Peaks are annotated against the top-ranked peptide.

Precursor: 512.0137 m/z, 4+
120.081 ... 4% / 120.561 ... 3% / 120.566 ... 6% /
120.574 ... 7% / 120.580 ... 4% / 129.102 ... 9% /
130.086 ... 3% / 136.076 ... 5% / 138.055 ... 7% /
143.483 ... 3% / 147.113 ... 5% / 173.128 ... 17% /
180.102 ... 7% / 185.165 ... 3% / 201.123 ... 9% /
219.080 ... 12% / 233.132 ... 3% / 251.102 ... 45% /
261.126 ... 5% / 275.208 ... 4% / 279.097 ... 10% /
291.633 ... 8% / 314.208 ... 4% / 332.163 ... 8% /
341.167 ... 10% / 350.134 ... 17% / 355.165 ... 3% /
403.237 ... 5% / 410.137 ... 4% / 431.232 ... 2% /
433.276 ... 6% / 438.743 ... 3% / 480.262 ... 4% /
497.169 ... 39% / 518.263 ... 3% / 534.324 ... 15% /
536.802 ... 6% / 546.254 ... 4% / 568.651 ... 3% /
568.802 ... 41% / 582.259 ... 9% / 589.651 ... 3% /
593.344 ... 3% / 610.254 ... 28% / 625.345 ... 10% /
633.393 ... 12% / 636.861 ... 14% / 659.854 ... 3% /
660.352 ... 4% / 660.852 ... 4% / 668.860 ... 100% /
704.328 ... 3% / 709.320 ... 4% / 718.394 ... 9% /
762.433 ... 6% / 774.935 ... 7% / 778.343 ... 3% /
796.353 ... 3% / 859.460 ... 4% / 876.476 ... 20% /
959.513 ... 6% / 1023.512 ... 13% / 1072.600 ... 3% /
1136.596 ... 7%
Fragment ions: y1-H2O+ = 129.10; y1-NH3+ = 130.09; imm. Y = 136.08; y1+ = 147.11; int. SL-CO = 173.13; int. SL = 201.12; int. AM(+15.99) = 219.08; int. M(+15.99)I-CO = 233.13; a2+ = 251.10; int. M(+15.99)I = 261.13; y2+ = 275.21; b2+ = 279.10; int. SLL = 314.21; int. AM(+15.99)I = 332.16; b3+ = 350.13; int. AM(+15.99)IV = 431.23; y4+ = 433.28; y8++ = 438.74; b4+ = 497.17; y5+ = 534.32; y10-CH4SO++ = 536.80; b5-CH4SO+ = 546.25; y10++ = 568.80; a5+ = 582.26; y16+++ = 589.65; y11-CH4SO++ = 593.34; b5+ = 610.25; y11++ = 625.35; y6+ = 633.39; y12-CH4SO++ = 636.86; y12-H2O++ = 659.85; y12-NH3++ = 660.35; y12-NH3++ M+1 = 660.85; y12++ = 668.86; b6+ = 709.32; y13++ = 718.39; y7+ = 762.43; y14++ = 774.94; b7-H2O+ = 778.34; b7+ = 796.35; y8+ = 876.48; y9-CH4SO+ = 959.51; y9+ = 1023.51; y10-CH4SO+ = 1072.60; y10+ = 1136.60
Peptide call: DYAM(+15.99)IVSLLM(+15.99)NEVTSAKK
Posterior probability: 99%
PTMs: oxidation on M4 and oxidation on M10; Molecular formula: C88H149N21O30S2; Mass error: +1.8 ppm; Explained intensity: 86%; Cleavages seen: 15 of 17; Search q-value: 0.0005; Source protein: Chromosome condensation protein dpy-27 (dpy-27, P48996); Residues: 1146-1163; Protein's organism: Caenorhabditis elegans; Observed mass: 2044.026 Da; Order taken from the database: D1-Y2, S15-A16

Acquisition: Origin (species): Caenorhabditis elegans. Recorded for this sample: treatment: BS3 cross-linking; dose: 0.5 mM BS3; extract: in-gel trypsin digest of cross-linked bands. The proteins underwent trypsin digestion. Mass spectrometer: Orbitrap Ascend.